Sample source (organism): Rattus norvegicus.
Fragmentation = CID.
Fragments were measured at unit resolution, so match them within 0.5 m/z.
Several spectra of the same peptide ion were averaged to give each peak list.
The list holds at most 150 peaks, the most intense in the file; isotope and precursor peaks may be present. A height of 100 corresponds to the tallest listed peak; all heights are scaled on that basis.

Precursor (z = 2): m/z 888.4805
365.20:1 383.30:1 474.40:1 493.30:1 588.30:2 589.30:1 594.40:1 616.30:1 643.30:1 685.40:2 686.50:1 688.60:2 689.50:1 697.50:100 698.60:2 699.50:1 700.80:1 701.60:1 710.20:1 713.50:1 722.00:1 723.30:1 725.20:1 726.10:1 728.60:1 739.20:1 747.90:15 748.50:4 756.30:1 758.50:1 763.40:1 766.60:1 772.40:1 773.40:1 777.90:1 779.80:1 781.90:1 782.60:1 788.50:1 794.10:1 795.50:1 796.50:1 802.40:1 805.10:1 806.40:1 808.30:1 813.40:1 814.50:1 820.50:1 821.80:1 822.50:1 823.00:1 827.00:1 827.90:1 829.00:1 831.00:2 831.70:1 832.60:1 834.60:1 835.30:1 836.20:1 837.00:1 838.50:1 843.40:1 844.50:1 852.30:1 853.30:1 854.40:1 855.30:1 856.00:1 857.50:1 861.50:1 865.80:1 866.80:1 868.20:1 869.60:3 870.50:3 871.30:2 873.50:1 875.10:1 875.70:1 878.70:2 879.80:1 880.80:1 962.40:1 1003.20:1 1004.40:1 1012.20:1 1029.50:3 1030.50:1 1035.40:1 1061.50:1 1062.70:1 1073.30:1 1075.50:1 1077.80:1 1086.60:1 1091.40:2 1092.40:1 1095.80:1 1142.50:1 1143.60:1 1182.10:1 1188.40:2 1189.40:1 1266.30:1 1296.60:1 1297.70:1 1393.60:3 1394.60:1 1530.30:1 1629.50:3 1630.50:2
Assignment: Q(pyro)AVTPPGLQEAINDLVK
Match probability: 0.90
PTMs: cyclisation to pyroglutamate on Q1; Molecular formula: C79H130N20O26; Monoisotopic mass: 1774.9465 Da; Explained intensity: 61%; Bond coverage: 5 of 16
Annotation:
588.30  y5
589.30  y5 isotope
697.50  y13^2+
747.90  y14^2+
1029.50  y9
1030.50  y9 isotope
1393.60  y13
1394.60  y13 isotope
1629.50  b16
1630.50  b16 isotope